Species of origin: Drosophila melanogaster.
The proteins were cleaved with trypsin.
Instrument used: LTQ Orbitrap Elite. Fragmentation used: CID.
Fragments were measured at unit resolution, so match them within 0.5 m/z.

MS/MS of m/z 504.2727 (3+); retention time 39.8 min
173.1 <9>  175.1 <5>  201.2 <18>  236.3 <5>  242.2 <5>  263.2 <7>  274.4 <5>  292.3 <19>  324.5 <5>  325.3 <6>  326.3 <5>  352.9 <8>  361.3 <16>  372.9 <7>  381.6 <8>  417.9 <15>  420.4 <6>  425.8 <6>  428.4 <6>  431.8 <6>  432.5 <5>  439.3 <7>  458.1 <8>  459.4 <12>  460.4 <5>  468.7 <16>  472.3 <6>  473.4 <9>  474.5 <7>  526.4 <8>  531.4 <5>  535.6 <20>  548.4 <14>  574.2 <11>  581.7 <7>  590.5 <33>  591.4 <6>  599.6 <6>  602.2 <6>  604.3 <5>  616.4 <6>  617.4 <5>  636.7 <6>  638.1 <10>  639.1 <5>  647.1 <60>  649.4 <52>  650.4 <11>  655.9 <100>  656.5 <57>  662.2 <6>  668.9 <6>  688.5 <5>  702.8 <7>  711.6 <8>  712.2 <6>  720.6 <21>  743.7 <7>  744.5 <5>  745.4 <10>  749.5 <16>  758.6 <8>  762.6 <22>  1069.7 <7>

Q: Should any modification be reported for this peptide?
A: Yes. What should be reported: carbamidomethylation on C11.

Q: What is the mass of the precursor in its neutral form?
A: The m/z less the proton mass (1.00728), all multiplied by 3, is 1509.796 Da.

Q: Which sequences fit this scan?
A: AELQHGILTQC(cam)IK [0.99]

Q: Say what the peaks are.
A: a2 (173.1), b2 (201.2), y2-H2O (242.2), y5^2 (325.3), y3 (420.4), b9-H2O^2 (473.4), y4-NH3 (531.4), y9^2 (535.6), y4 (548.4), y10-H2O^2 (590.5), y10^2 (599.6), y11-H2O^2 (647.1), y5 (649.4), y5 iso1 (650.4), y11^2 (655.9), y12-H2O^2 (711.6), y12^2 (720.6), b7 (749.5), y6 (762.6), y9 (1069.7)

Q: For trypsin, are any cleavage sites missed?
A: None were missed.

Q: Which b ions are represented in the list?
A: b2 and b7.

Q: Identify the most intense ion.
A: The identity of the m/z 655.9 peak is y11^2: the last 11 residues (LQHGILTQCIK), charge 2+.

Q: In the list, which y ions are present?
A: y3, y4, y5, y6, y9, y10, y11 and y12.